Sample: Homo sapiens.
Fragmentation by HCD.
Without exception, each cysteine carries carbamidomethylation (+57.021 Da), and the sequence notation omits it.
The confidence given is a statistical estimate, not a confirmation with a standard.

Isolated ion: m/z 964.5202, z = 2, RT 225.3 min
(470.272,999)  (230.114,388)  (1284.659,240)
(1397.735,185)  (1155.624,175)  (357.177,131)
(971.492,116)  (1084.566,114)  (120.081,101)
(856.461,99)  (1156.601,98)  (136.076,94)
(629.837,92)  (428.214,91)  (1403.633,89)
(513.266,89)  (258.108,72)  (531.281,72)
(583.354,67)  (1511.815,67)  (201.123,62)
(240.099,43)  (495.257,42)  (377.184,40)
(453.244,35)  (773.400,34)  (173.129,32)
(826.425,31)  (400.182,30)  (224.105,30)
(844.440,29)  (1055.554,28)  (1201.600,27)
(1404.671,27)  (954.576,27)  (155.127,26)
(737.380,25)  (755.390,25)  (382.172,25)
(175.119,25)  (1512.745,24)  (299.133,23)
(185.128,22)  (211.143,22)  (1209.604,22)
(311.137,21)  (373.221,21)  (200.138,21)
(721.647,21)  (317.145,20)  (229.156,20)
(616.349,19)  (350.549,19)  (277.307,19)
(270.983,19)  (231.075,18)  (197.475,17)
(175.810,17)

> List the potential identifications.
ASGTTLLEALDCILPPTR (fairly high)

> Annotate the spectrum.
| m/z | ion |
|---|---|
| 175.119 | y(1) |
| 185.128 | int AL |
| 211.143 | int LP |
| 299.133 | b(4)-H2O |
| 317.145 | b(4) |
| 373.221 | y(3) |
| 400.182 | b(5)-H2O |
| 453.244 | y(4)-NH3 |
| 470.272 | y(4) |
| 513.266 | b(6)-H2O |
| 531.281 | b(6) |
| 583.354 | y(5) |
| 755.390 | b(8)-H2O |
| 773.400 | b(8) |
| 826.425 | b(9)-H2O |
| 844.440 | b(9) |
| 856.461 | y(7) |
| 971.492 | y(8) |
| 1084.566 | y(9) |
| 1155.624 | y(10) |
| 1284.659 | y(11) |
| 1397.735 | y(12) |

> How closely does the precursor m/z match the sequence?
The computed m/z is 964.5115; the error is therefore +9.0 ppm.

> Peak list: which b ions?
b4, b6, b8 and b9.

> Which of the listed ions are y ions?
y1, y3, y4, y5, y7, y8, y9, y10, y11 and y12.

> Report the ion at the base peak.
m/z 470.272 is identified as y(4), representing the last 4 residues (PPTR), charge 1+.